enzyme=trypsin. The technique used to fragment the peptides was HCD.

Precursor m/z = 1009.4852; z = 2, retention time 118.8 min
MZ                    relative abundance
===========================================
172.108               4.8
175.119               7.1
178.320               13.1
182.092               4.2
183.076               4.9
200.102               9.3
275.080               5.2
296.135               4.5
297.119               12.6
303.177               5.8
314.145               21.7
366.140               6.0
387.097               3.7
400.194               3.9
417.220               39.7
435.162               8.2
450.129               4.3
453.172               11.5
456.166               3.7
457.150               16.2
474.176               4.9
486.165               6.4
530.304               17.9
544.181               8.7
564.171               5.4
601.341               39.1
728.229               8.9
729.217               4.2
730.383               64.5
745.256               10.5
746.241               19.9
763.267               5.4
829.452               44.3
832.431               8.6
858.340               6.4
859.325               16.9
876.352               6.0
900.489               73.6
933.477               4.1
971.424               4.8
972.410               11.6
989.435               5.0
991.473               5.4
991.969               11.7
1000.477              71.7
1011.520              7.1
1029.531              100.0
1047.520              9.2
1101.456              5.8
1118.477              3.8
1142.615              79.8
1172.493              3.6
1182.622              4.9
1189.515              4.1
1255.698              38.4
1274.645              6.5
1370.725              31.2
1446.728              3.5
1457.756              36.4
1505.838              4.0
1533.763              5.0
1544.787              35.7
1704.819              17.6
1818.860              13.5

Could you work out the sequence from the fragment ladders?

Precursor at m/z 1009.4852 and 2+, hence neutral mass 2016.956 Da.

Series: y; read from: C-terminus; start: water plus a proton (19.018):
y1 175.119: +156.101 = R
y2 303.177: +128.058 = Q
y3 417.220: +114.043 = N
y4 530.304: +113.084 = L/I
y5 601.341: +71.037 = A
y6 730.383: +129.042 = E
y7 829.452: +99.069 = V
y8 900.489: +71.037 = A
y9 1029.531: +129.042 = E
y10 1142.615: +113.084 = L/I
y11 1255.698: +113.083 = L/I
y12 1370.725: +115.027 = D
y13 1457.756: +87.031 = S
y14 1544.787: +87.031 = S
y15 1704.819: +160.032 = C(+57.02)
y16 1818.860: +114.041 = N
Taking the last y ion from MH+ leaves 199.10 = a gap that fits A + Q (order open)

Take a proton (1.007) as the start and read the b series from the N-terminus:
b2 200.102: +199.095 = a gap that fits A + Q (order open)
b3 314.145: +114.043 = N
b4 474.176: +160.031 = C(+57.02)
b(n) 763.267: +289.091 = a gap that fits C(+57.02) + E (order open)
b(n) 876.352: +113.085 = L/I
b(n) 989.435: +113.083 = L/I
b(n) 1118.477: +129.042 = E
b(n) 1189.515: +71.038 = A

Sequence with mass gaps: <199.095>NC[Carbamidomethyl]SSDLLEAVEALNQR. L = Leu or Ile.

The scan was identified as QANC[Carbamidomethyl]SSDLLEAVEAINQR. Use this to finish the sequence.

Gap 199.095 -> QA (199.096)
Peptide mass: 2016.953 Da (calculated).

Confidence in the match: near certain, 99%
Assignments:
175.119 → y1+ +R
303.177 → y2+ +Q
417.220 → y3+ +N
530.304 → y4+ +I
601.341 → y5+ +A
730.383 → y6+ +E
829.452 → y7+ +V
900.489 → y8+ +A
1029.531 → y9+ +E
1142.615 → y10+ +L
1255.698 → y11+ +L
1370.725 → y12+ +D
1457.756 → y13+ +S
1544.787 → y14+ +S
1704.819 → y15+ +C[Carbamidomethyl]
1818.860 → y16+ +N
200.102 → b2+ +QA
314.145 → b3+ +N
474.176 → b4+ +C[Carbamidomethyl]
763.267 → b7+ +SSD
876.352 → b8+ +L
989.435 → b9+ +L
1118.477 → b10+ +E
1189.515 → b11+ +A
400.194 → y3-NH3+
1011.520 → y9-H2O+
182.092 → b2-H2O+
183.076 → b2-NH3+
296.135 → b3-H2O+
297.119 → b3-NH3+
456.166 → b4-H2O+
457.150 → b4-NH3+
544.181 → b5-NH3+
745.256 → b7-H2O+
746.241 → b7-NH3+
858.340 → b8-H2O+
859.325 → b8-NH3+
971.424 → b9-H2O+
972.410 → b9-NH3+
1101.456 → b10-NH3+
1172.493 → b11-NH3+
172.108 → a2+
1000.477 → parent-H2O++
275.080 → internal NC[Carbamidomethyl]
450.129 → internal C[Carbamidomethyl]SSD